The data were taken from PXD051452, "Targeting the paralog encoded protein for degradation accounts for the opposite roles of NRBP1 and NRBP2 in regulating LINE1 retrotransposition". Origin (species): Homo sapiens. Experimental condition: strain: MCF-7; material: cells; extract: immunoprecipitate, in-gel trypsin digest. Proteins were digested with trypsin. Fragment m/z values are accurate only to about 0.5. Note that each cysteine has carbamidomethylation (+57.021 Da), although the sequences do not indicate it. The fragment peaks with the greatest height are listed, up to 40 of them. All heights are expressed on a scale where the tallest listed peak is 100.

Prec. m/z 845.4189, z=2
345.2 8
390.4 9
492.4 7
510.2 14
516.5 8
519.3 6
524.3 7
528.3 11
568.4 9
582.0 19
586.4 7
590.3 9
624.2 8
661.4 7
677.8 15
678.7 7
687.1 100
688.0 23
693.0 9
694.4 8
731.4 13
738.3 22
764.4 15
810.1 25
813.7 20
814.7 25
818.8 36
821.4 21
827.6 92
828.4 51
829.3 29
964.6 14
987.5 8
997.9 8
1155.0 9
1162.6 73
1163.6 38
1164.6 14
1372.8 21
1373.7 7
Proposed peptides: {"[+42.0106]-SSTPLPTISSSAENTR": "likely"}
Explained peaks: 390.4: y3 | 510.2: b5-H2O | 519.3: y4 | 524.3: y10-H2O(2+) | 528.3: b5 | 582.0: y11(2+) | 590.3: y5 | 687.1: y13(2+) | 764.4: y7 | 821.4: b8-H2O | 964.6: y9 | 1162.6: y11 | 1163.6: y11 M+1 | 1372.8: y13 | 1373.7: y13 M+1